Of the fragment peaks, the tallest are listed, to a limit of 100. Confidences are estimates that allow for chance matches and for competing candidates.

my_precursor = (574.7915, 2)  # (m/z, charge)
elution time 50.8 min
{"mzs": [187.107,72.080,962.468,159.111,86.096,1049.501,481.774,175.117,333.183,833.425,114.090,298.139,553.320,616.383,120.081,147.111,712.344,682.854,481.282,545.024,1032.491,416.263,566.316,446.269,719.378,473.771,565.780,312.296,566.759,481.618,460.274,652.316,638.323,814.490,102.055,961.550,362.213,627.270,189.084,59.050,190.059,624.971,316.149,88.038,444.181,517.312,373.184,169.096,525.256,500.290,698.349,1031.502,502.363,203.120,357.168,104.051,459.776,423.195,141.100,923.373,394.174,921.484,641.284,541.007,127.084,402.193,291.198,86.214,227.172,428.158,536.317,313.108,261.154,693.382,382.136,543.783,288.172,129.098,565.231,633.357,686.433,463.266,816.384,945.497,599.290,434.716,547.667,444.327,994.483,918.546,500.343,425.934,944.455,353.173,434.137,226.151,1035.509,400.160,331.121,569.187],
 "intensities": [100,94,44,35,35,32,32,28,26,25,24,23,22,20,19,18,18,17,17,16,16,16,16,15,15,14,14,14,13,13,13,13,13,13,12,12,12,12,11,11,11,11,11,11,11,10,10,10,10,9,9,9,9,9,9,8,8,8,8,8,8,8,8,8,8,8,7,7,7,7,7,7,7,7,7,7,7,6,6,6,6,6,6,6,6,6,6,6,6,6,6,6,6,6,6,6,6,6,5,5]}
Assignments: 72.080 immonium V, 86.096 immonium L/I, 102.055 immonium E, 147.111 y1, 159.111 a2, 169.096 b2-H2O, 187.107 b2, 298.139 b3-H2O, 316.149 b3, 331.121 int. SEN, 333.183 y2, 446.269 y3, 500.290 y4-NH3, 517.312 y4, 525.256 y9++, 565.780 p-H2O++, 616.383 y5, 719.378 y6, 816.384 b8, 833.425 y7, 944.455 y8-H2O, 962.468 y8, 1031.502 y9-H2O, 1032.491 y9-NH3, 1049.501 y9
ID: VSENCVAIWK - 99%
Formula: C51H81N13O15S | Cleavages seen: 9 of 9 | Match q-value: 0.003

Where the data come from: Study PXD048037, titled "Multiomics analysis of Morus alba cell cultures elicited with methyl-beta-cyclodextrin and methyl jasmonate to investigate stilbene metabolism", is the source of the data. The material is from Morus alba. Recorded for this sample: material: suspension culture cells; extract: total protein, phenol extraction, tryptic digest. Proteins were cut into peptides with trypsin. For these measurements the instrument was 6550 iFunnel Q-TOF LC/MS and fragmentation was done by CID.